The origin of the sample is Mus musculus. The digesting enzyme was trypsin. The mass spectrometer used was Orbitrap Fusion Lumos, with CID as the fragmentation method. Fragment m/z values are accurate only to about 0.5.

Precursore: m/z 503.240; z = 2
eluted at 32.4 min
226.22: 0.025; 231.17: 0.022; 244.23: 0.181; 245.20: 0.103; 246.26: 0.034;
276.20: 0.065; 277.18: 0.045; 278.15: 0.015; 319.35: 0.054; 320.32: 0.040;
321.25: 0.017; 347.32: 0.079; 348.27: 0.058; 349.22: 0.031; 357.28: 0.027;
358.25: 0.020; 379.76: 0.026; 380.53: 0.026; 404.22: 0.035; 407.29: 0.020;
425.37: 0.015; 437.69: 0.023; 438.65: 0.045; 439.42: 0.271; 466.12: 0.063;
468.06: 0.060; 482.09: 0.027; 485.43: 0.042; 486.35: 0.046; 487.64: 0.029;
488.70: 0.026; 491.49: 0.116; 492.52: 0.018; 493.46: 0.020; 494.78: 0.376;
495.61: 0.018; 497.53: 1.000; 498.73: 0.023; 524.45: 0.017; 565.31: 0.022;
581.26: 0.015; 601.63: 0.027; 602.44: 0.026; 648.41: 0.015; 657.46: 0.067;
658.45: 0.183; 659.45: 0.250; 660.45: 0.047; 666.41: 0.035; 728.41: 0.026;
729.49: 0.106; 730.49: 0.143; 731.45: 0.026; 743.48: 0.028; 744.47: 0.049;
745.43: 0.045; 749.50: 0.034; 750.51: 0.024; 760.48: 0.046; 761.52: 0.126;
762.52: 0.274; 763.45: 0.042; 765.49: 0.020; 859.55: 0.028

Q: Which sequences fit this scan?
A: EDIKDEEK
Reliability: 99%
Could also be: nothing close

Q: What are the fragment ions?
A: 245.20 (b2), 276.20 (y2), 486.35 (b4), 730.49 (b6), 731.45 (b6+i), 743.48 (y6-H2O), 744.47 (y6-NH3), 761.52 (y6)